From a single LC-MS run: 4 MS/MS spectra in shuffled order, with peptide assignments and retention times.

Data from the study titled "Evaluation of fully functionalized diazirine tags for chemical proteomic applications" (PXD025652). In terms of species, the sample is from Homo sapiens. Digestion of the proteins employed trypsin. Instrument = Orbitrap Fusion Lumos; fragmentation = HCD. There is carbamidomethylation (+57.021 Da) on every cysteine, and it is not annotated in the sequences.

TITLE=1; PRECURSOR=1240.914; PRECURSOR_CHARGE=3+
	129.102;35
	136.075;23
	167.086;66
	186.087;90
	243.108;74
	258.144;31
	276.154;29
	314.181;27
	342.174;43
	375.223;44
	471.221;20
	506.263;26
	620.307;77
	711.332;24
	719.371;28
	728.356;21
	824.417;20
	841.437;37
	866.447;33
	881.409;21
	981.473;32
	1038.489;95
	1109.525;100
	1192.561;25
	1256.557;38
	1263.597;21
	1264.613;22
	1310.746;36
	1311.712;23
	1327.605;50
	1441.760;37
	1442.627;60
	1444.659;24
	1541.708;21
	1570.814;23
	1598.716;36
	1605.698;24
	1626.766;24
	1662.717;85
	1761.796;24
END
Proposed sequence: NAGVEGSLIVEKIMQSSSEVGYDAM[+15.9949]AGDFVNMVEK
Confidence in the match: 99%
Also possible: none
Peak identities: {"y1-H2O": 129.102, "Y immonium": 136.075, "b2": 186.087, "b3": 243.108, "y2-H2O": 258.144, "y2": 276.154, "a4": 314.181, "b4": 342.174, "y3": 375.223, "b5": 471.221, "y4": 506.263, "y5": 620.307, "b8-NH3": 711.332, "y6": 719.371, "b8": 728.356, "b9-NH3": 824.417, "b9": 841.437, "y7": 866.447, "y16++": 881.409, "y8": 981.473, "y9": 1038.489, "y10": 1109.525, "y11-CH4SO": 1192.561, "y11": 1256.557, "y12-CH4SO": 1263.597, "b13": 1310.746, "y12": 1327.605, "b14": 1441.760, "y13": 1442.627, "y15-CH4SO": 1598.716, "y14": 1605.698, "y15": 1662.717, "y16": 1761.796}
tR = 69.9 min

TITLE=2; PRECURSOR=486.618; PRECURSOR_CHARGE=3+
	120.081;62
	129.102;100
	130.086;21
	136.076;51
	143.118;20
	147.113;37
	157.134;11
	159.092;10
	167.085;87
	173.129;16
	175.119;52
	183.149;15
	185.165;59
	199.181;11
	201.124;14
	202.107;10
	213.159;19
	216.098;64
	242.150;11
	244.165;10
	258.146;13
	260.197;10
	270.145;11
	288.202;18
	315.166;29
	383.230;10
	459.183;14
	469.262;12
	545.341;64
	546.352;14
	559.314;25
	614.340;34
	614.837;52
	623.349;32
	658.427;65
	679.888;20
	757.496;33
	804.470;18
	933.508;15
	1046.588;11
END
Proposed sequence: VLQALEGLKMVEK
Confidence in the match: 99%
Also possible: none
Peak identities: {"y1-H2O": 129.102, "y1-NH3": 130.086, "y1": 147.113, "a2": 185.165, "b2": 213.159, "y2-H2O": 258.146, "y10++": 559.314, "y11-H2O++": 614.340, "y11-NH3++": 614.837, "y11++": 623.349, "y12++": 679.888, "y7": 804.470, "y8": 933.508, "y9": 1046.588}
tR = 45.5 min

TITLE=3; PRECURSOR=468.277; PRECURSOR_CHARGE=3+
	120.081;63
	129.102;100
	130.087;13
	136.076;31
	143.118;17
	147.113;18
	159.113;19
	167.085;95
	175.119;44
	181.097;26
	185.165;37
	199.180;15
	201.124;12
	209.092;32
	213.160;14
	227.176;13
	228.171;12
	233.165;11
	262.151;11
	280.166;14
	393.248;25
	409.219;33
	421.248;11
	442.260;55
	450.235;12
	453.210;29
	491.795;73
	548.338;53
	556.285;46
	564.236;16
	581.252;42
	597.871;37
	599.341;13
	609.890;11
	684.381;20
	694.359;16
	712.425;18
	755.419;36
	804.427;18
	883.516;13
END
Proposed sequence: [-17.0265]-QPVIVKAKFFSR
Confidence in the match: 99%
Also possible: none
Peak identities: {"F immonium": 120.081, "y1": 175.119, "a2": 181.097, "int(VI-CO)": 185.165, "b2": 209.092, "int(VI)": 213.160, "int(VK)": 228.171, "y2": 262.151, "a3": 280.166, "a4": 393.248, "y3": 409.219, "b4": 421.248, "y7++": 442.260, "y8++": 491.795, "y9++": 548.338, "y4": 556.285, "y10++": 597.871, "y5": 684.381, "y6": 755.419, "y7": 883.516}
tR = 44.2 min

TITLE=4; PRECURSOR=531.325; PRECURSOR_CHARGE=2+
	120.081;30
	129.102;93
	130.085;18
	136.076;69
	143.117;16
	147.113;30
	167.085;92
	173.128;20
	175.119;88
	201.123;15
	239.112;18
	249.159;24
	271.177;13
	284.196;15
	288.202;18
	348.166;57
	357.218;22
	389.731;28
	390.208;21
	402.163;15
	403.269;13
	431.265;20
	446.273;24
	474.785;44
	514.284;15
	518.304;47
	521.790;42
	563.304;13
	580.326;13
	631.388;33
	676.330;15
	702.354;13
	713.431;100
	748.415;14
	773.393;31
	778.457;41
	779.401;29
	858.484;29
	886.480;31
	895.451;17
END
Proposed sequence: IGLFIKAGSR
Confidence in the match: 99%
Also possible: none
Peak identities: {"F immonium": 120.081, "a2": 143.117, "y1": 175.119, "b3": 284.196, "y7++": 389.731, "y4": 390.208, "a4": 403.269, "b4": 431.265, "y8++": 446.273, "y9++": 474.785, "y5": 518.304, "y6": 631.388, "y7": 778.457}
tR = 35.5 min